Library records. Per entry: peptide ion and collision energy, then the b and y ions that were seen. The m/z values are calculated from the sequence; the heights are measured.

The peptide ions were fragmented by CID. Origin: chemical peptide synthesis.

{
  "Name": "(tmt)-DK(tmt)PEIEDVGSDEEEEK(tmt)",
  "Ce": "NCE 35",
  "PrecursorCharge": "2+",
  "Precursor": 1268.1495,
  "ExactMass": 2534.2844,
  "peak_mz": [376.2757, 505.3183, 625.8011, 634.3609, 702.4550, 763.4035, 822.4301, 886.9514, 892.4461, 928.5504, 951.4727, 1007.4730, 1015.9940, 1041.6345, 1080.5153, 1094.5051, 1096.0546, 1151.5265, 1170.6770, 1250.5950, 1285.7040, 1365.6219, 1384.7725, 1441.7938, 1494.6646, 1528.8259, 1607.7485, 1643.8529, 1736.7911, 1772.8954, 1833.8439, 1901.9380],
  "y": [5, 7, 1, 6, 16, 6, 2, 2, 24, 11, 3, 4, 1, 7, 6, 5, 100, 21, 13, 41, 47, 10, 8, 3, 6, 1, 8, 20, 2, 4, 15, 5],
  "ion": ["y1", "y2", "y9^2", "y3", "b2", "y4", "b11^2", "b12^2", "y5", "b4", "b13^2", "y6", "b14^2", "b5", "b15^2", "y7", "y15^2", "y8", "b6", "y9", "b7", "y10", "b8", "b9", "y11", "b10", "y12", "b11", "y13", "b12", "y14", "b13"]
}

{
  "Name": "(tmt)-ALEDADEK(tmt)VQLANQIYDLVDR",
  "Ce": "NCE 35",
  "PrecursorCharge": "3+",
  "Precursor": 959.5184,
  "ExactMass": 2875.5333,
  "peak_mz": [290.1459, 301.2073, 389.2143, 414.2914, 502.2984, 543.3340, 617.3253, 658.3609, 660.3513, 665.8664, 715.4006, 724.3806, 729.3980, 779.4299, 780.3887, 835.9719, 844.4250, 871.4905, 893.4727, 928.5119, 952.5438, 973.4676, 992.5412, 1017.0651, 1021.5313, 1049.0833, 1074.5785, 1110.0970, 1130.6149, 1135.5742, 1167.6106, 1188.1284, 1206.6113, 1232.1318, 1244.6704, 1288.6740, 1294.2046, 1319.6954, 1330.7255, 1351.7181, 1429.7938, 1447.7540, 1546.8224, 1557.8524, 1670.9365, 1741.9736],
  "y": [1, 6, 2, 7, 48, 13, 7, 56, 2, 20, 34, 1, 4, 61, 19, 43, 66, 34, 10, 10, 1, 10, 33, 100, 6, 24, 7, 78, 11, 16, 16, 83, 20, 11, 9, 18, 8, 13, 3, 74, 6, 12, 5, 2, 2, 1],
  "ion": ["y2", "b1", "y3", "b2", "y4", "b3", "y5", "b4", "y11^2", "b8^2", "b9^2", "y12^2", "b5", "b10^2", "y6", "b11^2", "b6", "b12^2", "y7", "b13^2", "y14^2", "b7", "b14^2", "y15^2", "y8", "b15^2", "y16^2", "y17^2", "b16^2", "y9", "y18^2", "b17^2", "y10", "y19^2", "b18^2", "y20^2", "b19^2", "y11", "b8", "b20^2", "b9", "y12", "y13", "b10", "b11", "b12"]
}

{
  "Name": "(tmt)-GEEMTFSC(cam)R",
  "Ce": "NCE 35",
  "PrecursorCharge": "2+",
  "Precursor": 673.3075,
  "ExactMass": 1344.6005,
  "peak_mz": [287.1917, 335.1496, 416.2343, 422.1816, 530.2153, 545.2769, 569.2501, 676.3173, 777.3651, 801.3382, 924.4334, 930.3808, 1011.4655, 1059.4233, 1171.4961],
  "y": [3, 3, 17, 3, 2, 31, 75, 5, 100, 29, 22, 21, 19, 6, 20],
  "ion": ["b1", "y2", "b2", "y3", "y8^2", "b3", "y4", "b4", "b5", "y6", "b6", "y7", "b7", "y8", "b8"]
}